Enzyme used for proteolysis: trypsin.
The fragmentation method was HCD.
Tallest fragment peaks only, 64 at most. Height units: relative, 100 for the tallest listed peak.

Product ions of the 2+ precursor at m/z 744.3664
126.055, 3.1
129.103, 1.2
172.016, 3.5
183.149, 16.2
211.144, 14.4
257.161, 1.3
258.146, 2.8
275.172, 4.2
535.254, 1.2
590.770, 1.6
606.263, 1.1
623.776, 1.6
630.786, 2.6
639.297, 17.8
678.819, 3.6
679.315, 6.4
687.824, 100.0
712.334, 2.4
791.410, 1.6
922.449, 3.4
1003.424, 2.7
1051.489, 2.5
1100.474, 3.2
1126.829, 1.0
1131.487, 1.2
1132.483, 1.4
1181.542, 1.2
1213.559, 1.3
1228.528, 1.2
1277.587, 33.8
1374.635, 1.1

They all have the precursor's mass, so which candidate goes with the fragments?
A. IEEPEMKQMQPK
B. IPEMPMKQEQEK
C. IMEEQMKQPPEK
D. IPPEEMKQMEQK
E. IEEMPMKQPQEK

It's D: IPPEEMKQMEQK. b and y ions matched: 2 for A, 5 for B, 2 for C, 12 for D and 2 for E.

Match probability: 0.99
Matched peaks:
- y1-H2O, 129.10
- a2, 183.15
- b2, 211.14
- y2-H2O, 257.16
- y2-NH3, 258.15
- y2, 275.17
- y4, 535.25
- y9 2+, 590.77
- y10-NH3 2+, 630.79
- y10 2+, 639.30
- y11-H2O 2+, 678.82
- b6-H2O, 679.32
- y11 2+, 687.82
- internal-PPEEMK, 712.33
- y6, 791.41
- y7, 922.45
- y8, 1051.49
- b10, 1213.56
- y10, 1277.59
- y11, 1374.64